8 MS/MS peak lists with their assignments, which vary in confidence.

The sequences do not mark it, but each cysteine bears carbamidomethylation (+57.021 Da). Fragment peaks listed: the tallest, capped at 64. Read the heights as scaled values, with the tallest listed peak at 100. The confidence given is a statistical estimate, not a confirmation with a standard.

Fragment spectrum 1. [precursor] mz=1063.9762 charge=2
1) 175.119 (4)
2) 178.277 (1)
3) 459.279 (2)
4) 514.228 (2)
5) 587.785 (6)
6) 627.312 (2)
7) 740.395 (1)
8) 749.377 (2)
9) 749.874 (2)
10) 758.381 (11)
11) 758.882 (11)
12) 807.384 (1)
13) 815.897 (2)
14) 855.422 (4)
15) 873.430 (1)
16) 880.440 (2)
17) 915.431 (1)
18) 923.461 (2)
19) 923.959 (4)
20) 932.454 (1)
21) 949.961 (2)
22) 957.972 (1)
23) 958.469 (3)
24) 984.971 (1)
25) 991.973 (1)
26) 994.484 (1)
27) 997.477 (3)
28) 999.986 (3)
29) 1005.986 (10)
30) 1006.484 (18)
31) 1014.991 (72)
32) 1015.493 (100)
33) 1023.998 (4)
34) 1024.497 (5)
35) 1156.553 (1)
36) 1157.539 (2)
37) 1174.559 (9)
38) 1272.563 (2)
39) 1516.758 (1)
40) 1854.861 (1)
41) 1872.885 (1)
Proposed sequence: GGS[Phospho]SKDLLDNQSQEEQRR, high; alternatively GGSS[Phospho]KDLLDNQSQEEQRR, very low
The peaks do not settle the modification site.
Peak labels (top candidate): 175.12 -> y1, 459.28 -> y3, 514.23 -> b6-H3PO4, 587.79 -> y9(2+), 627.31 -> b7-H3PO4, 740.40 -> b8-H3PO4, 749.38 -> y12-H2O(2+), 749.87 -> y12-NH3(2+), 758.38 -> y12(2+), 758.88 -> y12(2+) isotope, 807.38 -> y13-NH3(2+), 815.90 -> y13(2+), 855.42 -> b9-H3PO4, 915.43 -> y7-NH3, 923.46 -> y15(2+), 932.45 -> y7, 957.97 -> y16-H3PO4(2+), 1014.99 -> precursor-H3PO4(2+), 1015.49 -> precursor-H3PO4(2+) isotope, 1156.55 -> y9-H2O, 1157.54 -> y9-NH3, 1174.56 -> y9, 1272.56 -> y10-NH3, 1854.86 -> b17-H3PO4

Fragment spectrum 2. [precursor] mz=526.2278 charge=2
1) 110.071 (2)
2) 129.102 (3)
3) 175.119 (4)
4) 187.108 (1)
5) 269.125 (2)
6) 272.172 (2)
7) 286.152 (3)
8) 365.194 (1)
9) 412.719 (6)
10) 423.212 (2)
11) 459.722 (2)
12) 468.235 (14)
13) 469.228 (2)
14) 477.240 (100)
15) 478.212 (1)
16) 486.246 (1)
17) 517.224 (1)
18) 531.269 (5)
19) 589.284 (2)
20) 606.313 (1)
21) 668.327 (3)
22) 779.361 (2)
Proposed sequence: unidentified

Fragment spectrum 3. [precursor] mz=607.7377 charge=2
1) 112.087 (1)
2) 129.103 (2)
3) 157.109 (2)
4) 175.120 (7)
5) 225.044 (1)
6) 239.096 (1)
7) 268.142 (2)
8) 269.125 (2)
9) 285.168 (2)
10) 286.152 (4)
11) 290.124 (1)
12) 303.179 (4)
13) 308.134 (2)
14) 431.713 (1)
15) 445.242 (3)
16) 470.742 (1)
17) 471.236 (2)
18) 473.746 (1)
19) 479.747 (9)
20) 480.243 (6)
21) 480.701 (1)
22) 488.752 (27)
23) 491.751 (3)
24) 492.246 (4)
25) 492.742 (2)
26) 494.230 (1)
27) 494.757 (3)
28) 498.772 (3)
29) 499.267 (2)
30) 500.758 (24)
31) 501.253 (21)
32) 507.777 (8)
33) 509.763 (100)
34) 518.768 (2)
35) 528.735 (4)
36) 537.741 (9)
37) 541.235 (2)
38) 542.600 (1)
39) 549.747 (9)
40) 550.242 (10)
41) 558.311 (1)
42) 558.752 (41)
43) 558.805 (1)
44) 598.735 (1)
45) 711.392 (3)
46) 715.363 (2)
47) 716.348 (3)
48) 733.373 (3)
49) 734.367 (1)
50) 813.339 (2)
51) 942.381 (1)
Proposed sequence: unidentified

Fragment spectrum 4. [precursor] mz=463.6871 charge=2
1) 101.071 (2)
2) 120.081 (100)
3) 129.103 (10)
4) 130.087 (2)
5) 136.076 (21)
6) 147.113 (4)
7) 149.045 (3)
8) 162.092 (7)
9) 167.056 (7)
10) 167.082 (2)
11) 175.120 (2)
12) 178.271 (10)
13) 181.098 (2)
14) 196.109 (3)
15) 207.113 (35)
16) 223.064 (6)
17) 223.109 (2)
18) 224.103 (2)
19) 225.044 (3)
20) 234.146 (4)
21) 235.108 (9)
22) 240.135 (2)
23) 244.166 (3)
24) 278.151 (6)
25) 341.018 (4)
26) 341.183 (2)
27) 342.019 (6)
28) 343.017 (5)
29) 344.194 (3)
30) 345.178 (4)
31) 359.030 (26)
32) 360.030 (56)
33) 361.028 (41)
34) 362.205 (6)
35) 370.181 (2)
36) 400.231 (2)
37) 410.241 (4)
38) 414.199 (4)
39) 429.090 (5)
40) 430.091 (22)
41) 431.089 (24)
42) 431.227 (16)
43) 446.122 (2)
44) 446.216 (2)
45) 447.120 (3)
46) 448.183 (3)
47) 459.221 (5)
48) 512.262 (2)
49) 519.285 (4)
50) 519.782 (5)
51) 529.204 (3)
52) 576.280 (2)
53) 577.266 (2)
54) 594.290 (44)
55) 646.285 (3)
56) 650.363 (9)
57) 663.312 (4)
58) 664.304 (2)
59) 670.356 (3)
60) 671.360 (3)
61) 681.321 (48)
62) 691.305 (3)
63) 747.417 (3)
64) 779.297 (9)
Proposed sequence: FSYS[Phospho]QSK, very high
Peak labels: 101.07 -> imm Q, 120.08 -> imm F, 129.10 -> y1-H2O, 130.09 -> y1-NH3, 136.08 -> imm Y, 147.11 -> y1, 207.11 -> a2, 234.15 -> y2, 235.11 -> b2, 344.19 -> y3-H2O, 345.18 -> y3-NH3, 362.21 -> y3, 370.18 -> a3, 431.23 -> y4-H3PO4, 529.20 -> y4, 594.29 -> y5-H3PO4, 681.32 -> y6-H3PO4, 779.30 -> y6

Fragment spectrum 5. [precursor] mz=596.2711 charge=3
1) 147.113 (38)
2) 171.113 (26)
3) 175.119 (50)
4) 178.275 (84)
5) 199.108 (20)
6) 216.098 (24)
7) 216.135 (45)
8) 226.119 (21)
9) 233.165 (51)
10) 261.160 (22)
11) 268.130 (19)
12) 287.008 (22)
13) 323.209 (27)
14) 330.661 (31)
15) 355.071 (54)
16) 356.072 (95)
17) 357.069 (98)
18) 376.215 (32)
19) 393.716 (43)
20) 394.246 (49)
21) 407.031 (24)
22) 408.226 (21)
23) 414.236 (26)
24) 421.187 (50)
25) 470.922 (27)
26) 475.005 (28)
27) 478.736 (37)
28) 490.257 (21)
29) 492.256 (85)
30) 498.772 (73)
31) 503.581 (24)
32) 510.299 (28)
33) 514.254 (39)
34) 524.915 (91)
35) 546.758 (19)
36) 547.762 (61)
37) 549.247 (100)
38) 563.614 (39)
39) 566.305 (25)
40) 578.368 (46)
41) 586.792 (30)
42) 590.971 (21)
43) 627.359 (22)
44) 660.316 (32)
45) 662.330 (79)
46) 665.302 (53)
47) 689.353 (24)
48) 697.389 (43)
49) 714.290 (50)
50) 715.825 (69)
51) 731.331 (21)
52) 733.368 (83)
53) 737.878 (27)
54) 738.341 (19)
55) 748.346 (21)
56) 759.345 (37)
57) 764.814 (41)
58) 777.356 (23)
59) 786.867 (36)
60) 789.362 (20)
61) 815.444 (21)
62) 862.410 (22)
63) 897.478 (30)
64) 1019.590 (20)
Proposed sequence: VKRQDS[Phospho]MEALQMDR, very high
Peak labels: 175.12 -> y1, 421.19 -> y3, 478.74 -> b8-H3PO4(2+), 514.25 -> b9-H3PO4(2+), 549.25 -> y4, 563.61 -> precursor-H3PO4(3+), 627.36 -> b5, 662.33 -> y5, 731.33 -> y12-H3PO4(2+), 733.37 -> y6, 862.41 -> y7

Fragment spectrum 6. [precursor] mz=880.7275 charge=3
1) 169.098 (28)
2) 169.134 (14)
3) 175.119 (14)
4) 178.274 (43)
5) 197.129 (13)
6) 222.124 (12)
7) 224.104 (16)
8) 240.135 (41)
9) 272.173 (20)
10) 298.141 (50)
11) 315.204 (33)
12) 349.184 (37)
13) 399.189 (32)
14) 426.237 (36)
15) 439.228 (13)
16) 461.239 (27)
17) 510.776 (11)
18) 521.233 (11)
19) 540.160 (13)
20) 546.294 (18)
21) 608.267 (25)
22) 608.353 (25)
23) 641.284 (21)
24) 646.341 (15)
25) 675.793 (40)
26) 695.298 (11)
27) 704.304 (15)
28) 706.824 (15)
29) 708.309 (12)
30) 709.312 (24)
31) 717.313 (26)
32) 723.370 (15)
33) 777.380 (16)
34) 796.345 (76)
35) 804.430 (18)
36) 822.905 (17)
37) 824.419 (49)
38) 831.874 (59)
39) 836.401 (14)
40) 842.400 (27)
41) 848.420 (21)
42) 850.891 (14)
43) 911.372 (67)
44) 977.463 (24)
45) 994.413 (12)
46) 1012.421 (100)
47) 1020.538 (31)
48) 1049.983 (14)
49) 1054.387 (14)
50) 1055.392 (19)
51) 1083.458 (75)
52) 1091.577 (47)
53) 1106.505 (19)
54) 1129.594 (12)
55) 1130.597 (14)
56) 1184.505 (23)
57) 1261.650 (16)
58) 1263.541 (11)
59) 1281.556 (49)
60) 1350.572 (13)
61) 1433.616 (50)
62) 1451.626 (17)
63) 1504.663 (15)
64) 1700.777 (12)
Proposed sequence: PAEKPAETPVATS[Phospho]PTATDSTSGDSSR, very high
Peak labels: 169.10 -> b2, 169.13 -> internal-PV-CO, 175.12 -> y1, 197.13 -> internal-PV, 298.14 -> b3, 349.18 -> y3, 399.19 -> internal-PAET, 426.24 -> b4, 461.24 -> b9(2+), 510.78 -> b10(2+), 521.23 -> y5, 546.29 -> b11(2+), 608.27 -> y6, 641.28 -> y13(2+), 675.79 -> y14-H3PO4(2+), 709.31 -> y7, 723.37 -> b7, 796.35 -> y8, 824.42 -> b8, 911.37 -> y9, 994.41 -> y10-H2O, 1012.42 -> y10, 1020.54 -> b10, 1083.46 -> y11, 1091.58 -> b11, 1184.51 -> y12, 1261.65 -> b13-H3PO4, 1263.54 -> y13-H2O, 1281.56 -> y13, 1350.57 -> y14-H3PO4, 1451.63 -> y15-H3PO4

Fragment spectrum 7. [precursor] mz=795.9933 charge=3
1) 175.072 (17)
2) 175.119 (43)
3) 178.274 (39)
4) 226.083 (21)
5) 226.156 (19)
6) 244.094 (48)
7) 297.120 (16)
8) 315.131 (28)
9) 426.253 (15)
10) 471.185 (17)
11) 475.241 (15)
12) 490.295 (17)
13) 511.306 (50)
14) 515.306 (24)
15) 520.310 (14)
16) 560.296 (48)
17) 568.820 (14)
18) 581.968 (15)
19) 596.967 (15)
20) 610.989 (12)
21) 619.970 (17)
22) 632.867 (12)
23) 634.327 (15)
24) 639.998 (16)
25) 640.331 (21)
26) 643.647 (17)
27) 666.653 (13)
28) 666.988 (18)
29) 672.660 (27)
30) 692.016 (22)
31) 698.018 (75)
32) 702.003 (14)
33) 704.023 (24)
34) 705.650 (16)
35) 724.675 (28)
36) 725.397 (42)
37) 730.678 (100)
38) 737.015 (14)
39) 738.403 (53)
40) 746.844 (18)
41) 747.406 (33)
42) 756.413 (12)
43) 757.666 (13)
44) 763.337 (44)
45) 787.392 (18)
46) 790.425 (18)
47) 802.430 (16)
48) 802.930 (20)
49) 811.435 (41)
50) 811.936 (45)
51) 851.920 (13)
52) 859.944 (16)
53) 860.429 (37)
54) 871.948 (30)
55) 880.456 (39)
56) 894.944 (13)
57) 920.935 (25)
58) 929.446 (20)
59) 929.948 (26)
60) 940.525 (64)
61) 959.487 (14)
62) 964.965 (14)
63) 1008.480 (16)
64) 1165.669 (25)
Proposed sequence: SSS[Phospho]ASS[Phospho]PEMKDGLPRT[Phospho]PSRR, low; alternatively SSSAS[Phospho]S[Phospho]PEMKDGLPRT[Phospho]PSRR, very low; alternatively SS[Phospho]SASS[Phospho]PEMKDGLPRT[Phospho]PSRR, very low; alternatively SSS[Phospho]ASS[Phospho]PEMKDGLPRTPS[Phospho]RR, very low
The peaks do not settle the modification site.
Peak labels (top candidate): 175.07 -> b2, 175.12 -> y1, 244.09 -> b3-H3PO4, 315.13 -> b4-H3PO4, 426.25 -> y7-H3PO4(2+), 475.24 -> y7(2+), 511.31 -> y9-H3PO4(2+), 515.31 -> y4, 560.30 -> y9(2+), 568.82 -> y10-H3PO4(2+), 632.87 -> y11-H3PO4(2+), 763.34 -> precursor-H3PO4(3+), 811.44 -> y14-H3PO4(2+), 811.94 -> y14-H3PO4(2+) isotope, 860.43 -> y14(2+)

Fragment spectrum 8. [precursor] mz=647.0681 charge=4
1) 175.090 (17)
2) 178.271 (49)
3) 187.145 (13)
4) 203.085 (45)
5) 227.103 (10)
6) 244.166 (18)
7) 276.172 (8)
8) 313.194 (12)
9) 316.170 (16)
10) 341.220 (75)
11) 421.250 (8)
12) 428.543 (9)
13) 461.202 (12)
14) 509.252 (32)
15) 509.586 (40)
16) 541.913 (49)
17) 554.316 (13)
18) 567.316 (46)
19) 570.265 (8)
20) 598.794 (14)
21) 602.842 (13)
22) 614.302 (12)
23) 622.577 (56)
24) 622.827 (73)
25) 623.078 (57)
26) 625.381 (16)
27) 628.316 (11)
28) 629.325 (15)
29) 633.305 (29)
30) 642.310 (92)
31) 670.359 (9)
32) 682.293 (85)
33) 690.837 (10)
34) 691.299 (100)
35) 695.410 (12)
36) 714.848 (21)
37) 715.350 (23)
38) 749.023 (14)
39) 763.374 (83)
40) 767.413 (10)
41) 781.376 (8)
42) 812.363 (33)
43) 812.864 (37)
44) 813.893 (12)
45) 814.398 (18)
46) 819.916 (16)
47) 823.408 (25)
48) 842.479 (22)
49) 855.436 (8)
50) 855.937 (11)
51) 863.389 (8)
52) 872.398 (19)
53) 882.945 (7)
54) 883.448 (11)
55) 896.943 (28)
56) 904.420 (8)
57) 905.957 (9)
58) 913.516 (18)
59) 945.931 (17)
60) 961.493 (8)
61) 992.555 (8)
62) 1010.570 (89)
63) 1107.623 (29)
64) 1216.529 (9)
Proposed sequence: RAASS[Phospho]DQLRDNSPPPAFKPEPPK, low; alternatively RAAS[Phospho]SDQLRDNSPPPAFKPEPPK, low
The peaks do not settle the modification site.
Peak labels (top candidate): 227.10 -> internal-PE, 244.17 -> y2, 276.17 -> internal-FK, 316.17 -> internal-PAF, 341.22 -> y3, 461.20 -> b12(3+), 554.32 -> y10(2+), 567.32 -> y5, 570.27 -> b6-H3PO4, 598.79 -> b11-H3PO4(2+), 602.84 -> y11(2+), 622.58 -> precursor-H3PO4(4+), 622.83 -> precursor-H3PO4(4+) isotope, 623.08 -> precursor-H3PO4(4+) 2nd isotope, 642.31 -> b12-H3PO4(2+), 670.36 -> internal-PAFKPE, 682.29 -> b12-H2O(2+), 690.84 -> b13-H3PO4(2+), 691.30 -> b12(2+), 695.41 -> y6, 749.02 -> b20(3+), 781.38 -> b21(3+), 823.41 -> b16-H3PO4(2+), 842.48 -> y7, 863.39 -> b16-H2O(2+), 872.40 -> b16(2+), 896.94 -> b17-H3PO4(2+), 913.52 -> y8, 945.93 -> b17(2+), 992.56 -> y9-H2O, 1010.57 -> y9, 1107.62 -> y10

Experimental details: The study covers Saccharomyces cerevisiae and Homo sapiens. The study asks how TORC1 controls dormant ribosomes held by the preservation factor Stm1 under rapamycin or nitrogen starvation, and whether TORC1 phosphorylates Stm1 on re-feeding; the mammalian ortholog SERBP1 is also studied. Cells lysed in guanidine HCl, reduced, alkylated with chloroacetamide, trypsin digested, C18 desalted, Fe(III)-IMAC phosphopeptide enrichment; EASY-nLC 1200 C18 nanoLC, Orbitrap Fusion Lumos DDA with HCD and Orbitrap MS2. Spectrometer: Orbitrap Fusion Lumos.